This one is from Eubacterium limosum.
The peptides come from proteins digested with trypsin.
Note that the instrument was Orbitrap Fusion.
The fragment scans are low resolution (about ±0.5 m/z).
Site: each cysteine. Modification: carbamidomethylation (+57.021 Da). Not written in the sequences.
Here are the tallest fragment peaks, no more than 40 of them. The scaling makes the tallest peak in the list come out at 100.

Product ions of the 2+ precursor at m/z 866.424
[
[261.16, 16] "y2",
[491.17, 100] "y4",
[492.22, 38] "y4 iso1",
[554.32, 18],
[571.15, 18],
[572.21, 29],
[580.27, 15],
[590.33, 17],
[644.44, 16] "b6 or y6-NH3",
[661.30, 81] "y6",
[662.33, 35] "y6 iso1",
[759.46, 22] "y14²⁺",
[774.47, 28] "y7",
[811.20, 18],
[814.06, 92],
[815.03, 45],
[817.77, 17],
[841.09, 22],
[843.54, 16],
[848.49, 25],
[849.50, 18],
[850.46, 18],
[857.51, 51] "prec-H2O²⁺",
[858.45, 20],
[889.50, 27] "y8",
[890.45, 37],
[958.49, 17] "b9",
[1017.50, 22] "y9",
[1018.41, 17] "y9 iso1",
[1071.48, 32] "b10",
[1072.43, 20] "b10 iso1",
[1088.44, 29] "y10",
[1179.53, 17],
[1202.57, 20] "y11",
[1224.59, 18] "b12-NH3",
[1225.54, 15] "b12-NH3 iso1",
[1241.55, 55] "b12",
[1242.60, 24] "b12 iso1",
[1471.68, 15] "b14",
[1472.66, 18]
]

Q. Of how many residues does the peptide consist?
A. 16 residues in total.

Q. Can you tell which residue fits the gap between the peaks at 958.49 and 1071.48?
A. A residue mass of 113.08, that of leucine or isoleucine (L/I), matches the observed gap of 112.99.

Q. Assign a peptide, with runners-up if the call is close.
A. VDISDNAQDLGITENK (high, 99%)